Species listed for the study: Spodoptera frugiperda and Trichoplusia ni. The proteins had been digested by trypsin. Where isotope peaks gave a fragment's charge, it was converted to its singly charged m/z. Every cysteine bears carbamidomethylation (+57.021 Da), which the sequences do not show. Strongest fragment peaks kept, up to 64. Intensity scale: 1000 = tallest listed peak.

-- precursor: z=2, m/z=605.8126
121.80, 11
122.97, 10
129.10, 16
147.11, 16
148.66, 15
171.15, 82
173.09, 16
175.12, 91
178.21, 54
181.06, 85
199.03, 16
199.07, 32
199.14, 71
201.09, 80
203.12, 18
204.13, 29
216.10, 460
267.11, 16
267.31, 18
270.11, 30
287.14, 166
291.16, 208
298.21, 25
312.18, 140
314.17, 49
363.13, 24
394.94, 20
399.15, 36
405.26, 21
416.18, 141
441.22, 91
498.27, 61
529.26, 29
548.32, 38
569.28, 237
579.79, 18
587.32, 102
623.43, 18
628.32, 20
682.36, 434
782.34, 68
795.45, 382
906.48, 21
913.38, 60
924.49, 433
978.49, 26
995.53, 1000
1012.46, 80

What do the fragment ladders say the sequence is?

A precursor at m/z 605.8126 with charge 2+ means a neutral mass of 1209.611 Da.

y ladder, starting at 19.018 for water plus a proton, read from the C-terminus:
y1 175.12: +156.10 = R
y2 312.18: +137.06 = H
y3 441.22: +129.04 = E
y4 569.28: +128.06 = Q
y5 682.36: +113.08 = L/I
y6 795.45: +113.09 = L/I
y7 924.49: +129.04 = E
y8 995.53: +71.04 = A
Beyond the last y ion, up to the whole peptide (MH+): 215.09 = perhaps N + T, or Q + S (order unknown)

b ions read from the N-terminal end; the starting point is a proton (1.007):
b2 216.10: +215.09 = perhaps N + T, or Q + S (order unknown)
b3 287.14: +71.04 = A
b4 416.18: +129.04 = E
b5 529.26: +113.08 = L/I

Combined: <gap 215.09>AELLQEHR. These steps give only the mass of each gap. Any L could be I.

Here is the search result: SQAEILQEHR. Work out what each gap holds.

215.09 = SQ (calculated 215.091)
Whole peptide: calculated 1209.610 Da, measured 1209.611.

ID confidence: firm
Interpreted peaks: [(995.53, "y8"), (216.10, "b2"), (682.36, "y5"), (924.49, "y7"), (795.45, "y6"), (569.28, "y4"), (287.14, "b3"), (416.18, "b4"), (312.18, "y2"), (175.12, "y1"), (441.22, "y3"), (201.09, "int. AE"), (498.27, "y8^2"), (314.17, "int. AEI"), (399.15, "b4-NH3"), (199.07, "b2-NH3"), (270.11, "b3-NH3"), (529.26, "b5"), (978.49, "y8-NH3"), (906.48, "y7-H2O"), (173.09, "int. AE-CO")]